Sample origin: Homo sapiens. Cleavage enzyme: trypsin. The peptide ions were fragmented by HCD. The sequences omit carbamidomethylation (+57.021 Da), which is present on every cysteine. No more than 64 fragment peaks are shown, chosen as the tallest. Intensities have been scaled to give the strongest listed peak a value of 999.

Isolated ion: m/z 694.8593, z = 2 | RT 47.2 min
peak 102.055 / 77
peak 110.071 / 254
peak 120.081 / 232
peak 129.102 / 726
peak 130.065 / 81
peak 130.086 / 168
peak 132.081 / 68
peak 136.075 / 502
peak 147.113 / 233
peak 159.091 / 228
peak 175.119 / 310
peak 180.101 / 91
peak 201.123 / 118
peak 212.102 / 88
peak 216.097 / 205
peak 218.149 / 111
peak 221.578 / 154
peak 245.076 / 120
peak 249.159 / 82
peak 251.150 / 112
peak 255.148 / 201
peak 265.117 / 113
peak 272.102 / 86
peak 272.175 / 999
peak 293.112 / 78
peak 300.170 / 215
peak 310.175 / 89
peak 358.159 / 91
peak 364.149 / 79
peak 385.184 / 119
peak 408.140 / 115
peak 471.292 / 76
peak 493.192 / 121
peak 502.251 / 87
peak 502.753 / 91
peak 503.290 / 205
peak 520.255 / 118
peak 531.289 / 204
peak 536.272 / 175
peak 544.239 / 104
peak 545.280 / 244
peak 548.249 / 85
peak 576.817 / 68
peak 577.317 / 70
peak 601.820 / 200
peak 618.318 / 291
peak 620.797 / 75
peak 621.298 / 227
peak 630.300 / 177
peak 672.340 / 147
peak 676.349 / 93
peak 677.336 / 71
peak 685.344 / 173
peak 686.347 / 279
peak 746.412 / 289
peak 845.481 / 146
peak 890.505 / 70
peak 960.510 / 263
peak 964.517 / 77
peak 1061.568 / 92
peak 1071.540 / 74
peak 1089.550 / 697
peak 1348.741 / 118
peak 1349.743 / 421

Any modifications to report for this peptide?
None to report.

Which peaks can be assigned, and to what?
- 102.055: immonium E
- 159.091: immonium W
- 175.119: y(1)
- 216.097: internal SQ
- 245.076: internal ED
- 272.175: a(2)
- 300.170: b(2)
- 358.159: internal IED
- 503.290: y(4)
- 536.272: y(9)-H2O^2+
- 544.239: b(4)
- 545.280: y(9)^2+
- 601.820: y(10)^2+
- 618.318: y(5)
- 686.347: parent-NH3^2+
- 746.412: y(6)
- 845.481: y(7)
- 960.510: y(8)
- 1071.540: y(9)-H2O
- 1089.550: y(9)

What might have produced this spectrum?
WIEDVKDSQLR - 99%